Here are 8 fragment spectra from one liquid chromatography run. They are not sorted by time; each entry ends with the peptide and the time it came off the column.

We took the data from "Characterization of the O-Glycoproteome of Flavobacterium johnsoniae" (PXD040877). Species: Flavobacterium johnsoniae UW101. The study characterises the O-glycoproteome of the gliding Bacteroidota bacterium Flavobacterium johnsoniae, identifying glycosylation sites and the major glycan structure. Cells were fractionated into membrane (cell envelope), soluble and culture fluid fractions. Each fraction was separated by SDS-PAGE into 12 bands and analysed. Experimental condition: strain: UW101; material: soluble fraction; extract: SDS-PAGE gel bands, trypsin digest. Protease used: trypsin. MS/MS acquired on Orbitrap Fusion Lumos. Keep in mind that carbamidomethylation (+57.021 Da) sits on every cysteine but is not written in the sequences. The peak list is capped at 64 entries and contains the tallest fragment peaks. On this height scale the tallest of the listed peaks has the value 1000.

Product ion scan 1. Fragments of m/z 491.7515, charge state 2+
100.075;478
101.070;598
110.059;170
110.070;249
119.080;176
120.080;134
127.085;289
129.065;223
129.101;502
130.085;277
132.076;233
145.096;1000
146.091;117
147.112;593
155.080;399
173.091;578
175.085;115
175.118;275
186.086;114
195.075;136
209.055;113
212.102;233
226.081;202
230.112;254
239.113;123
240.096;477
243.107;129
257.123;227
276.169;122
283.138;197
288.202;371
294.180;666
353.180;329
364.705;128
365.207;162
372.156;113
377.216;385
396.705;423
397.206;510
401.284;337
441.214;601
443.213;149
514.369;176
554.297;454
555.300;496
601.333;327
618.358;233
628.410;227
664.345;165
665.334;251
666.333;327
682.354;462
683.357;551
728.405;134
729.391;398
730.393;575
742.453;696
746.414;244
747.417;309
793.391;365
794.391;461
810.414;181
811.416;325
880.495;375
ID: ATQQLM(+15.99)FK
Confidence: 99%
Marked peaks: a2 at 145.096 | y2 at 294.180 | y3 at 441.214 | imm. Q at 101.070 | y1 at 147.112 | b2 at 173.091 | y1-H2O at 129.101 | y5 at 682.354 | y4 at 554.297 | b2-H2O at 155.080 | y3-CH4SO at 377.216 | y6-NH3 at 793.391 | y1-NH3 at 130.085 | y5-NH3 at 665.334 | y6-CH4SO at 746.414 | y5-CH4SO at 618.358 | b3-H2O at 283.138 | y6 at 810.414 | imm. F at 120.080 | y2-H2O at 276.169
RT (min): 26.9

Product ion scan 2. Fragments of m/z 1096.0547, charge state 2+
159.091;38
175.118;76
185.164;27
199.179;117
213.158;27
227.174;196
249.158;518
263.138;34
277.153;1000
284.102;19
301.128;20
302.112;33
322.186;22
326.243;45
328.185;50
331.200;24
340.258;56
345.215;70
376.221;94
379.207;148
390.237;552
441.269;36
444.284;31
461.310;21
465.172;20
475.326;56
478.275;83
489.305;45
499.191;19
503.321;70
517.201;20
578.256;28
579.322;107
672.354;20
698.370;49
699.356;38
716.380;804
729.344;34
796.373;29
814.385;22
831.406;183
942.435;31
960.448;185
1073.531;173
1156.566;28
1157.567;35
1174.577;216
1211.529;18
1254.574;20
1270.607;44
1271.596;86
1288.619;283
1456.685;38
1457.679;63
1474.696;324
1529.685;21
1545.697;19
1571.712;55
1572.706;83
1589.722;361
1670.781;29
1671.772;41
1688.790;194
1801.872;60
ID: YLLLVDWNTLEDHTVGFR
Confidence: 99%
Marked peaks: b2 at 277.153 | y6 at 716.380 | b3 at 390.237 | a2 at 249.158 | y13 at 1589.722 | y12 at 1474.696 | y11 at 1288.619 | y10 at 1174.577 | internal LL at 227.174 | y14 at 1688.790 | y8 at 960.448 | y7 at 831.406 | y9 at 1073.531 | y3 at 379.207 | internal LL-CO at 199.179 | y5 at 579.322 | y11-NH3 at 1271.596 | y4 at 478.275 | y13-NH3 at 1572.706 | y1 at 175.118 | b4 at 503.321 | y12-NH3 at 1457.679 | y15 at 1801.872 | internal LLL at 340.258 | a4 at 475.326 | y13-H2O at 1571.712 | internal LVD at 328.185 | y6-H2O at 698.370 | internal LLV at 326.243 | y11-H2O at 1270.607 | y14-NH3 at 1671.772 | y12-H2O at 1456.685 | y6-NH3 at 699.356 | imm. W at 159.091 | internal LLVD at 441.269 | y10-H2O iso1 at 1157.567 | y12-NH3^2 at 729.344 | internal DW at 302.112 | y8-H2O at 942.435 | y14-H2O at 1670.781 | y10-H2O at 1156.566 | internal LV-CO at 185.164 | internal LV at 213.158 | y2 at 322.186 | y7-NH3 at 814.385 | internal DWNT at 517.201 | internal WN at 301.128
RT (min): 44.1

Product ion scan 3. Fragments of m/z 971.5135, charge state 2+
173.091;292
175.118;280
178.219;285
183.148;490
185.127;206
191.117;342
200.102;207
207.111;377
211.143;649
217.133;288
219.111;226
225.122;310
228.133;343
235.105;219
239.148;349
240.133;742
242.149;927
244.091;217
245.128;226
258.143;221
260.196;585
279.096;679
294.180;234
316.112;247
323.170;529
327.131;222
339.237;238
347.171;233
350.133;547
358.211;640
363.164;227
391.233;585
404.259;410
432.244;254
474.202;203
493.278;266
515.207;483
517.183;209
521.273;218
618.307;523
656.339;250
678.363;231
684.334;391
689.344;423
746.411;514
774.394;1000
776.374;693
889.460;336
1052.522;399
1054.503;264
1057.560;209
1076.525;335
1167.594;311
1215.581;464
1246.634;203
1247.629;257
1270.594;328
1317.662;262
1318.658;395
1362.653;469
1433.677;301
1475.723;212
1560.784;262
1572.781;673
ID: IQKPIFYYLSAGEGDIK
Confidence: 99%
Marked peaks: b2 at 242.149 | y8 at 776.374 | y14 at 1572.781 | internal PIF at 358.211 | y2 at 260.196 | y6 at 618.307 | y12 at 1362.653 | y11 at 1215.581 | y7 at 689.344 | y10 at 1052.522 | internal PIFYY at 684.334 | y9 at 889.460 | b2-NH3 at 225.122 | y4 at 432.244 | internal KPI at 339.237 | internal PIFY at 521.273 | internal GEG at 244.091 | y13 at 1475.723 | internal FYY at 474.202
Likely interfering peptide: FAQYAIAASDEAIKDAGLTNDNIDKTR [z=3] - y1 at 175.118 | b2 at 219.111 | b3 at 347.171 | y3 at 404.259 | y6 at 746.411 | y9 at 1076.525 | y11 at 1246.634 | y12 at 1317.662 | y14 at 1560.784
RT (min): 35.9

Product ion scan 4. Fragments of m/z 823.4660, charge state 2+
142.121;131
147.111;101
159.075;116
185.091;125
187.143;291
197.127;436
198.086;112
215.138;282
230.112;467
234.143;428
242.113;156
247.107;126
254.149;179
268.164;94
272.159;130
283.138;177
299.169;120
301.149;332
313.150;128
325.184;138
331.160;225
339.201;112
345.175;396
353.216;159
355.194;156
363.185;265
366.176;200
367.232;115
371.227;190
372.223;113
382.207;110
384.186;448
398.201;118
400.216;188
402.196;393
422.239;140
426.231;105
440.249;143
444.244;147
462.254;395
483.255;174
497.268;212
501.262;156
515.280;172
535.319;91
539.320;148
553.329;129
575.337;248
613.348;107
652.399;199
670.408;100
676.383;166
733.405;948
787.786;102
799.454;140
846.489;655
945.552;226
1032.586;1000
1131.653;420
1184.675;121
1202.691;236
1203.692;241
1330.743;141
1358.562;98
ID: ITTGAAVSVIGTLVESK
Confidence: 99%
Marked peaks: y10 at 1032.586 | y7 at 733.405 | y8 at 846.489 | internal TGA at 230.112 | b2-H2O at 197.127 | y2 at 234.143 | y11 at 1131.653 | y3-H2O at 345.175 | y4 at 462.254 | internal TGAA at 301.149 | a2 at 187.143 | b2 at 215.138 | y3 at 363.185 | y5 at 575.337 | y12 iso1 at 1203.692 | y12 at 1202.691 | y9 at 945.552 | internal TTGA at 331.160 | b6-H2O at 497.268 | internal VIGT at 371.227 | internal IGT-H2O at 254.149 | b6 at 515.280 | y6 at 676.383 | b4-H2O at 355.194 | b5 at 444.244 | y14 at 1330.743 | internal IGT at 272.159 | b13 at 1184.675 | internal GAAV at 299.169 | internal TG at 159.075 | b5-H2O at 426.231 | y1 at 147.111
RT (min): 40.8

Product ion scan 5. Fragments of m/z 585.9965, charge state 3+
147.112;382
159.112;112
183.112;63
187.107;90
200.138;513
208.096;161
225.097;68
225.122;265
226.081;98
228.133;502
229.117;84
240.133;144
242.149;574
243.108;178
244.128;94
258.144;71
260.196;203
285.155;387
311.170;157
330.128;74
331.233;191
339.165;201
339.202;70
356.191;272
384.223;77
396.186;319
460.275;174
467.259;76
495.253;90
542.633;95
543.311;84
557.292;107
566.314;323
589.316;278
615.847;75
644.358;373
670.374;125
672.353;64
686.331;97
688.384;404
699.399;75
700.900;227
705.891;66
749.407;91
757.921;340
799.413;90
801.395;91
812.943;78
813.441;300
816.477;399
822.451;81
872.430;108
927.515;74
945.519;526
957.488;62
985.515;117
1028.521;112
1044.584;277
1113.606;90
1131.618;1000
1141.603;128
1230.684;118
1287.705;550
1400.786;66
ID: IQNLGVSVEKVEEALK
Confidence: 99%
Marked peaks: y10 at 1131.618 | b2 at 242.149 | y12 at 1287.705 | y8 at 945.519 | internal NL-CO at 200.138 | internal NL at 228.133 | y6 at 688.384 | y7 at 816.477 | internal NLG at 285.155 | y1 at 147.112 | y12^2 at 644.358 | y14^2 at 757.921 | y10^2 at 566.314 | y15-NH3^2 at 813.441 | y5 at 589.316 | y9 at 1044.584 | b3 at 356.191 | b2-NH3 at 225.122 | y13^2 at 700.900 | y2 at 260.196 | b3-NH3 at 339.165 | y3 at 331.233 | internal QN at 243.108 | y4 at 460.275 | internal EK-H2O at 240.133 | y6-H2O at 670.374 | y11 at 1230.684 | internal VS-CO at 159.112 | internal GVS at 244.128 | y14-NH3^2 at 749.407 | internal VS at 187.107 | y10-H2O at 1113.606 | internal VE at 229.117 | y15-H2O^2 at 812.943 | internal NLGV at 384.223 | y11^2 at 615.847 | internal EEA at 330.128 | y8-H2O at 927.515 | internal EK at 258.144 | y13 at 1400.786
RT (min): 36.4

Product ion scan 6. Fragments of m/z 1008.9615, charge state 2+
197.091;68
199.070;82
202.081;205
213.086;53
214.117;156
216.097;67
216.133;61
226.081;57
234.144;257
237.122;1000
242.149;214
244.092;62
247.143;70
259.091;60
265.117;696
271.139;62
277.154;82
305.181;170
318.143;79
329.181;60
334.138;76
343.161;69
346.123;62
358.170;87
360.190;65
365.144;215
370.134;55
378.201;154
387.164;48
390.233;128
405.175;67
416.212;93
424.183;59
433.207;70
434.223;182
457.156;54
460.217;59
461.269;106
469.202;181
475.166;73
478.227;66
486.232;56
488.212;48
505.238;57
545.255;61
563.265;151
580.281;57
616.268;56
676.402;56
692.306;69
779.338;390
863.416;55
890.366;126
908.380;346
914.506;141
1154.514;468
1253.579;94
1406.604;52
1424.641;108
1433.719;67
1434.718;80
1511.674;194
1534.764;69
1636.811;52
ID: TYLQSGNVFVESEEEASK
Confidence: 90%
Marked peaks: a2 at 237.122 | b2 at 265.117 | y10 at 1154.514 | y7 at 779.338 | y8 at 908.380 | y2 at 234.144 | internal LQ at 242.149 | y14 at 1511.674 | y4 at 434.223 | y3 at 305.181 | internal NV at 214.117 | b3 at 378.201 | y5 at 563.265 | y8-H2O at 890.366 | y13 at 1424.641 | y11 at 1253.579 | y4-H2O at 416.212 | internal SGNV at 358.170 | internal YL at 277.154 | internal ESEE at 475.166 | internal VF at 247.143 | y6 at 692.306 | internal QS at 216.097 | b3-H2O at 360.190 | internal ESE at 346.123 | internal GNV at 271.139 | y5-H2O at 545.255 | y2-H2O at 216.133 | internal LQS at 329.181 | internal EE at 259.091 | b8 at 863.416
RT (min): 34.0

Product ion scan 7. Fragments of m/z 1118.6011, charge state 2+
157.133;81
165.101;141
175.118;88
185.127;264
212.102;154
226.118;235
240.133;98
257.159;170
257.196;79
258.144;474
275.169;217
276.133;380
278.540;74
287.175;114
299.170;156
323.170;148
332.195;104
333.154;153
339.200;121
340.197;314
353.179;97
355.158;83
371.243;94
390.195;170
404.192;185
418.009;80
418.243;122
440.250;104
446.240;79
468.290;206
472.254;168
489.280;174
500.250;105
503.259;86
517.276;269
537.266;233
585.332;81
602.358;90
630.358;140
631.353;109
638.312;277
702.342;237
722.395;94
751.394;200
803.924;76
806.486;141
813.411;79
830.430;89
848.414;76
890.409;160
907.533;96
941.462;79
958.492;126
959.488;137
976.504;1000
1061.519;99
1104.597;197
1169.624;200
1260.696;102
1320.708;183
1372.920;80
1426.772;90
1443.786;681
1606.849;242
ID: IAFQGLYPNKKPQLTFDQK
Confidence: 99%
Marked peaks: y8 at 976.504 | y12 at 1443.786 | y2-NH3 at 258.144 | internal FQ at 276.133 | internal PNK at 340.197 | y5 at 638.312 | b5 at 517.276 | b2 at 185.127 | y13 at 1606.849 | internal PQLTFD at 702.342 | internal PQ at 226.118 | y4 at 537.266 | y2 at 275.169 | internal PNKK at 468.290 | y6 at 751.394 | y9 at 1104.597 | internal AFQG at 404.192 | a5 at 489.280 | y2-H2O at 257.159 | y3 at 390.195 | internal QGL at 299.170 | internal PN at 212.102 | internal FQG at 333.154 | b6 at 630.358 | y8-H2O iso1 at 959.488 | y8-H2O at 958.492 | internal PQL at 339.200 | b5-NH3 at 500.250 | internal PQLT at 440.250 | b3 at 332.195 | b11 at 1260.696 | y12^2 at 722.395 | y12-NH3 at 1426.772 | a6 at 602.358 | internal YPNK at 503.259 | a2 at 157.133 | internal KK at 257.196 | internal FQGL at 446.240 | y13^2 at 803.924
RT (min): 31.8

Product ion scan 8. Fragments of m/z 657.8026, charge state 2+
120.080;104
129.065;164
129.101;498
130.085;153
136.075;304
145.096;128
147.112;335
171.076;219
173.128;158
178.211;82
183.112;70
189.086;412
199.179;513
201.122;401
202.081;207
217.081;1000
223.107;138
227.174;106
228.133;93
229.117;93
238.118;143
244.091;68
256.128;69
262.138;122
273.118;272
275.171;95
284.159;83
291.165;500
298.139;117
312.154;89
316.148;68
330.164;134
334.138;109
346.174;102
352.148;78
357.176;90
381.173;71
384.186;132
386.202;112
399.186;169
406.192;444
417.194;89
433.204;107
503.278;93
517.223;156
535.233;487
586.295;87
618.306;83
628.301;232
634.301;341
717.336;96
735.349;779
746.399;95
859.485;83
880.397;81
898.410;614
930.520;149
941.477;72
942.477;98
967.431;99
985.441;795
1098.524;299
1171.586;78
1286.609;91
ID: TDLSYTVEDGSK
Confidence: 99%
Marked peaks: b2 at 217.081 | y9 at 985.441 | y7 at 735.349 | y8 at 898.410 | y3 at 291.165 | y1-H2O at 129.101 | y5 at 535.233 | y4 at 406.192 | a2 at 189.086 | internal LS at 201.122 | y6 at 634.301 | y1 at 147.112 | imm. Y at 136.075 | y10 at 1098.524 | b4-H2O at 399.186 | internal LS-CO at 173.128 | y5-H2O at 517.223 | y1-NH3 at 130.085 | b3 at 330.164 | internal DLS-H2O at 298.139 | internal SYT-H2O at 334.138 | y9-H2O at 967.431 | y7-H2O at 717.336 | internal DL at 229.117 | b3-H2O at 312.154 | b4 at 417.194 | y8-H2O at 880.397 | internal SYT at 352.148 | internal LS-H2O at 183.112 | internal DLS at 316.148
RT (min): 27.1